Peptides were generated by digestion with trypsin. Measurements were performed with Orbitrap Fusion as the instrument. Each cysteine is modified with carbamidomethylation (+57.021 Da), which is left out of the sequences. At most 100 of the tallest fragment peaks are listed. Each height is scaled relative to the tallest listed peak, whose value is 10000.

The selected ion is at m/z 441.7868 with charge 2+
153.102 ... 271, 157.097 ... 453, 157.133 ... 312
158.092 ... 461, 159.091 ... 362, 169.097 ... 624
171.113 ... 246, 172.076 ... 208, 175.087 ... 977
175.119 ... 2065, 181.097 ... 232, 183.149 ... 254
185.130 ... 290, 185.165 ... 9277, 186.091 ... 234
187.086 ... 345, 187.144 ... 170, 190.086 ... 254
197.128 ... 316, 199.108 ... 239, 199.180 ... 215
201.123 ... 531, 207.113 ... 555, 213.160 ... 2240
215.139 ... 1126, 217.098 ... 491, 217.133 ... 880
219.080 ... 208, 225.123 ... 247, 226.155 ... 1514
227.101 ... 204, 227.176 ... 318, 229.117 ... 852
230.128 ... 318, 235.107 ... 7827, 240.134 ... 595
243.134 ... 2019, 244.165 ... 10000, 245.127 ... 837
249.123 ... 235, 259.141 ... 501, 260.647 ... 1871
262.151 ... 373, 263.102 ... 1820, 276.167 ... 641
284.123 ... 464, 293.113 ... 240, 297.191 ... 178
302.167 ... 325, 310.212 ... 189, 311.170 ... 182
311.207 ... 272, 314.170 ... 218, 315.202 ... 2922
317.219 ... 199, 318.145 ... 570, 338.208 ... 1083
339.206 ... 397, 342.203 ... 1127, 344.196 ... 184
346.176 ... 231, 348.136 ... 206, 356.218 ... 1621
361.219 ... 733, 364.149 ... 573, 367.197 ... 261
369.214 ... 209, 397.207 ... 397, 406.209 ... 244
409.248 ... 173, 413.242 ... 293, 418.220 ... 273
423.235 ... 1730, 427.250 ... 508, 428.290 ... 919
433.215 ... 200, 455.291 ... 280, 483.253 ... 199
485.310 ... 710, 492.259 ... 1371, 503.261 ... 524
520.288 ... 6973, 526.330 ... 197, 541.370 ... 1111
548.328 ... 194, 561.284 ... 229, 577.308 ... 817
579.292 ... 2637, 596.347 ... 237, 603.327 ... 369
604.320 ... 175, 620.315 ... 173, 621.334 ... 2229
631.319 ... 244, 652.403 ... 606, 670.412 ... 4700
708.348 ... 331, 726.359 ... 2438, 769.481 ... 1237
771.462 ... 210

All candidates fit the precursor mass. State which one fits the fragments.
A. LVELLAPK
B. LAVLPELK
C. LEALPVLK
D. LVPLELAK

A = LVELLAPK. Matched b and y ions by option: 8 for A, 2 for B, 4 for C and 4 for D.

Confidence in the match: 99%
Annotation: a2+ at 185.17, b2+ at 213.16, y2-H2O+ at 226.16, y2+ at 244.17, y3+ at 315.20, ELL-H2O internal at 338.21, b3+ at 342.20, ELL internal at 356.22, y4+ at 428.29, y5+ at 541.37, y6-H2O+ at 652.40, y6+ at 670.41, y7+ at 769.48
Probably mixed in: KAPEGLPFPAAVK, 3+, precursor 442.26. Ions: b3+ at 297.19, y3+ at 317.22, b5+ at 483.25, y5+ at 485.31